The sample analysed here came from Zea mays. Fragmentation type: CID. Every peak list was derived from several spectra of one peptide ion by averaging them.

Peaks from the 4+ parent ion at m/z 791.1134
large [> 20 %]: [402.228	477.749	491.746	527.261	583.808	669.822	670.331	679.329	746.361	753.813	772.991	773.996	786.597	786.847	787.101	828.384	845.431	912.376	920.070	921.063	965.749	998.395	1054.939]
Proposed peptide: PGLHGFHVHALGDTTN[Deamidated]GC[Carbamidomethyl]MSTGPHYNPASK
Match probability: 90%
Chemical formula: C136H201N41O43S2; Share of listed intensity explained: 77%; Backbone bonds with an ion: 9 of 29; Residues the ladder does not order: P1-H7, G12-D13, T14-N16, G17-H24, Y25-N26, P27-K30
Identified fragments: 402.228 y(4); 491.746 b(9)(2+); 527.261 b(10)(2+); 583.808 b(11)(2+); 669.822 b(13)(2+); 679.329 y(6); 746.361 b(7); 753.813 y(14)(2+); 772.991 y(22)(3+); 786.597 precursor-H2O(4+); 786.847 precursor-NH3(4+); 787.101 precursor-NH3(4+) isotope; 828.384 b(16)(2+); 845.431 b(8); 912.376 y(17)(2+); 998.395 y(19)(2+); 1054.939 y(20)(2+)